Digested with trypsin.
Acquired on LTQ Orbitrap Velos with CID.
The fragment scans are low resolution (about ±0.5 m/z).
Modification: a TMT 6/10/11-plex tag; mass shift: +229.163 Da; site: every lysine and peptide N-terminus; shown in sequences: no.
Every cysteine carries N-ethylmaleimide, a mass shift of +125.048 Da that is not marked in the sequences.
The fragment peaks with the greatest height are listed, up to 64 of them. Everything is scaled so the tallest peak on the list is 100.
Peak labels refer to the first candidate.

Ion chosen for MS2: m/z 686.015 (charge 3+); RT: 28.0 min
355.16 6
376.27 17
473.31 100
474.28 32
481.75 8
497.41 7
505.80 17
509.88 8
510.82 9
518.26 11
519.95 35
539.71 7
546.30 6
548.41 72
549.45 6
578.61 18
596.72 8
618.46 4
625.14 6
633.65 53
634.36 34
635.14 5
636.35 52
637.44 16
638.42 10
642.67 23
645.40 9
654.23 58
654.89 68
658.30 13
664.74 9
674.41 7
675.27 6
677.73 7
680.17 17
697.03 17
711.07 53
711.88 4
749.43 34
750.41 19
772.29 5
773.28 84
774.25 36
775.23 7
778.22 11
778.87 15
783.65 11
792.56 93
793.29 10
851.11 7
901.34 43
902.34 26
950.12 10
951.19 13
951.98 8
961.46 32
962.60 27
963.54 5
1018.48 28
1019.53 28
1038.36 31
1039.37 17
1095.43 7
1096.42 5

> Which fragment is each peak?
y1 = 376.27; y2 = 473.31; y2 M+1 = 474.28; y6^2 = 481.75; y7^2 = 509.88; b6-H2O^2 = 510.82; b6^2 = 519.95; b7^2 = 548.41; y8^2 = 578.61; b8^2 = 596.72; y3 = 636.35; y3 M+1 = 637.44; y9^2 = 642.67; b9-H2O^2 = 645.40; b9^2 = 654.23; b3 = 658.30; parent-H2O^3 = 680.17; b10^2 = 711.07; y4 = 749.43; y4 M+1 = 750.41; b4 = 773.28; b4 M+1 = 774.25; b11^2 = 792.56; b5 = 901.34; b5 M+1 = 902.34; y6 = 961.46; y7 = 1018.48; b6 = 1038.36; b6 M+1 = 1039.37; b7 = 1095.43; b7 M+1 = 1096.42

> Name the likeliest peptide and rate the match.
  EACDQHGPDIYPK, near certain